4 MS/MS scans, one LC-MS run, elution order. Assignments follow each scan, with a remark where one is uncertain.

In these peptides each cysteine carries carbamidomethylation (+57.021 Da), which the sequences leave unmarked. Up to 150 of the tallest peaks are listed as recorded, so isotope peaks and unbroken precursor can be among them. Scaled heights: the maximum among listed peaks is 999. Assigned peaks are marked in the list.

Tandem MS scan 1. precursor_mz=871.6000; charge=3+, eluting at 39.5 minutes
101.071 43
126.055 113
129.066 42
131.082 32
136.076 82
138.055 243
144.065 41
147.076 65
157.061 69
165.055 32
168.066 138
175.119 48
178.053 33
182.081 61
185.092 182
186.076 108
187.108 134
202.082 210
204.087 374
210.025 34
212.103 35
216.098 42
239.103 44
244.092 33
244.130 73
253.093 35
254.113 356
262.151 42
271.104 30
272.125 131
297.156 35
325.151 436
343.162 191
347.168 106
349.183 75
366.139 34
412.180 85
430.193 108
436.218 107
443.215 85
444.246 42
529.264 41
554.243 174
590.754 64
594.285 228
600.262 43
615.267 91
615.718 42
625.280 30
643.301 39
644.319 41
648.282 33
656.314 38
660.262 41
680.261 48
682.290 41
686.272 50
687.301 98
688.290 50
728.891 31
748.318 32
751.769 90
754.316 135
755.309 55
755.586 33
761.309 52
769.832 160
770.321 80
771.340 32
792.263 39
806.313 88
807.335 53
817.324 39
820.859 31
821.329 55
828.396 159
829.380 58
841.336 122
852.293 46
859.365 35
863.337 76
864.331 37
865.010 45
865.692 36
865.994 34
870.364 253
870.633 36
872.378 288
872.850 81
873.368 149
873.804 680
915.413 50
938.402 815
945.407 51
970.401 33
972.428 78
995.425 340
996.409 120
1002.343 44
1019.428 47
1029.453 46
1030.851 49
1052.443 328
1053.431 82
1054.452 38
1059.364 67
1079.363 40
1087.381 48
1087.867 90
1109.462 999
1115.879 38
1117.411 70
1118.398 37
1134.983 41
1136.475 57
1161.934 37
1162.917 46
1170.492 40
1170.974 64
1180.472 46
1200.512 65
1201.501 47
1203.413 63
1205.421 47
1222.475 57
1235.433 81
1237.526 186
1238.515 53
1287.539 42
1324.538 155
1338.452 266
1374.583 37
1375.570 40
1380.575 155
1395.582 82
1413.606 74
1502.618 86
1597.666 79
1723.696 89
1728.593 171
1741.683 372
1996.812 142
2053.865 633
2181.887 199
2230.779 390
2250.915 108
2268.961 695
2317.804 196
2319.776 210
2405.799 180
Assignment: no confident match

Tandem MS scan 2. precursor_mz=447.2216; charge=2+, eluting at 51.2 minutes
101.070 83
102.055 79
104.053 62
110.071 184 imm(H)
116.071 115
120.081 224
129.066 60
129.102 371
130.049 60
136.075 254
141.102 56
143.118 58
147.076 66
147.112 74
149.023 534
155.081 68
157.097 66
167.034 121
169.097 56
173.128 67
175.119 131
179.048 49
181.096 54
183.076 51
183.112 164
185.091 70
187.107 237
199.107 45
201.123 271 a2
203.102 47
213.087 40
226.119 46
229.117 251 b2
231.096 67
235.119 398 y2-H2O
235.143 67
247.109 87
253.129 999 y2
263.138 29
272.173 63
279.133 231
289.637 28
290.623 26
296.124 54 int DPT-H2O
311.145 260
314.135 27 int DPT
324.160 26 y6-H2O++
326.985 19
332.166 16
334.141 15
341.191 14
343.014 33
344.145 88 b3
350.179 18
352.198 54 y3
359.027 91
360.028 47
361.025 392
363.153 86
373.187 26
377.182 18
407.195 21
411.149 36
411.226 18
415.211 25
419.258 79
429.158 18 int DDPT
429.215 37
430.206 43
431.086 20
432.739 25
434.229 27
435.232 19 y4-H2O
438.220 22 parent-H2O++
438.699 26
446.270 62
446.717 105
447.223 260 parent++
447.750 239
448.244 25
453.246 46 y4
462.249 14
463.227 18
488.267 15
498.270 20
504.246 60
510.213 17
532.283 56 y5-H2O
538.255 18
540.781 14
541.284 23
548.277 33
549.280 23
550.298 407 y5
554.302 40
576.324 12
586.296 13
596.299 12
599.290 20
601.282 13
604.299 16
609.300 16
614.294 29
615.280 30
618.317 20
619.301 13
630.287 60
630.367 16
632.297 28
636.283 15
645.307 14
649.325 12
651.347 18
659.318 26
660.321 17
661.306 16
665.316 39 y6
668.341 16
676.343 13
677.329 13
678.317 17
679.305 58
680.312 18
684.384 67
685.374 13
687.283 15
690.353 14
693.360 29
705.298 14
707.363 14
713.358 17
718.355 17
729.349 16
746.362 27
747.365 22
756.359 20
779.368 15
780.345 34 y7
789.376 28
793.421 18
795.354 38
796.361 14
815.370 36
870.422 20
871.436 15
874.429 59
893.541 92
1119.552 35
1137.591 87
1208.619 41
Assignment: LDDPTVPH 95%

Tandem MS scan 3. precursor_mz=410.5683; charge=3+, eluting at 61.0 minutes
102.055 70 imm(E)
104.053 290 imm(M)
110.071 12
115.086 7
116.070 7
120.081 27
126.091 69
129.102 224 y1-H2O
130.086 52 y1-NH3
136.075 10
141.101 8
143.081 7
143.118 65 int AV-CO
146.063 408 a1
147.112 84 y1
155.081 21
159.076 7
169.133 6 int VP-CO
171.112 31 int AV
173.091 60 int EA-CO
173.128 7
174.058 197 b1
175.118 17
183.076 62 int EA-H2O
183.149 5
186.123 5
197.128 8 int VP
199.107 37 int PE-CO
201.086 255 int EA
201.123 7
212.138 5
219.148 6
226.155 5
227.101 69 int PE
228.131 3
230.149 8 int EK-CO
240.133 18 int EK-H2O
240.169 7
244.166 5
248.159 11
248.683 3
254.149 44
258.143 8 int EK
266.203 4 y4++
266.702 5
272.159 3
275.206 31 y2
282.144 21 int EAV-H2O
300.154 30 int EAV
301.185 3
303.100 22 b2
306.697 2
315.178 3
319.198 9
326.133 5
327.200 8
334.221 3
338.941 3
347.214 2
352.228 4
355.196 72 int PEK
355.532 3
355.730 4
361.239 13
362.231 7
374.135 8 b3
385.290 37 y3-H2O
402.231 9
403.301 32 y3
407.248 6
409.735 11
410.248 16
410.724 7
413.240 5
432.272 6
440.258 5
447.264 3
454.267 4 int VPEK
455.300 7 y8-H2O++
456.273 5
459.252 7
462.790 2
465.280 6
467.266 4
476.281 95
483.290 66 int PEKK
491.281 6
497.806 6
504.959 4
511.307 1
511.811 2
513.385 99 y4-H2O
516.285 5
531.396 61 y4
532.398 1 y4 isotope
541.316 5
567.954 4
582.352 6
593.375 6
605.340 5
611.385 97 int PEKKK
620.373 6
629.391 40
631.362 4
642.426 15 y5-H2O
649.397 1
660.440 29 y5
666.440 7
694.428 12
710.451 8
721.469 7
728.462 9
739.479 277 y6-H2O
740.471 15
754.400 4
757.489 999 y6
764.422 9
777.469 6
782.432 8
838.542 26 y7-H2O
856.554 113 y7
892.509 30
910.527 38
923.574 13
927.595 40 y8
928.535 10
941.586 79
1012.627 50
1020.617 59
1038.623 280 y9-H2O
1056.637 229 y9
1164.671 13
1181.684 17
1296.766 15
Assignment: (ac)-MEAVPEKKKK 99%

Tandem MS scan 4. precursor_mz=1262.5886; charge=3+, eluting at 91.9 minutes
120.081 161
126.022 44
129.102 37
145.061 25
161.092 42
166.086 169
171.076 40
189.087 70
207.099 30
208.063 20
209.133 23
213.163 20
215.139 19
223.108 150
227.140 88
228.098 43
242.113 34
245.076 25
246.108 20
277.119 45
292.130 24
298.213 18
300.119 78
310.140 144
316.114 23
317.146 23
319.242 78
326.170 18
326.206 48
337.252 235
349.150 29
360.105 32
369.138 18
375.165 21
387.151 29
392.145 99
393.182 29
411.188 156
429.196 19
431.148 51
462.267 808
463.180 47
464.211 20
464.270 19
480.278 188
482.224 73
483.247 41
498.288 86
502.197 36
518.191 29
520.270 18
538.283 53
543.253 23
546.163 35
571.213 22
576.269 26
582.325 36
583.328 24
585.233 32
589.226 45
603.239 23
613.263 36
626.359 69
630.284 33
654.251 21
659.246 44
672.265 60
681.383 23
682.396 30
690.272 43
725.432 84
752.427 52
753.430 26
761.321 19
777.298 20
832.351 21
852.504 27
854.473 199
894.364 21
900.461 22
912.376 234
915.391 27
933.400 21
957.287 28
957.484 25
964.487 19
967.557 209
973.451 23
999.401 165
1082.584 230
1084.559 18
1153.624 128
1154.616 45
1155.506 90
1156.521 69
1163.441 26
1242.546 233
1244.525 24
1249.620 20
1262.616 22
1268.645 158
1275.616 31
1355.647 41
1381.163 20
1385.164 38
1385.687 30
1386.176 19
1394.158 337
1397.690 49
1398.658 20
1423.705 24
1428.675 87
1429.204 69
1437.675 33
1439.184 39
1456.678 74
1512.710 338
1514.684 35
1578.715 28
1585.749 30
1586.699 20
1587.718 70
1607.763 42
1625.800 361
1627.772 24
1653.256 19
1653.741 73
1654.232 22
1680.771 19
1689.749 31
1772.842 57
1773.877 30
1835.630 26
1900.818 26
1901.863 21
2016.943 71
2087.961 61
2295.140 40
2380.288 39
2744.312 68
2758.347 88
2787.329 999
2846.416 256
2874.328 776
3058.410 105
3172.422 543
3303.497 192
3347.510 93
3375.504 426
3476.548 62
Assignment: no reliable match

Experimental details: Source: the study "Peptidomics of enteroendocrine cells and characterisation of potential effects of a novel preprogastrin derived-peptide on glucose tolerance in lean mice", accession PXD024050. This sample is of Mus musculus origin. Enzyme field: none; sample not digested. Acquisition instrument: Q Exactive.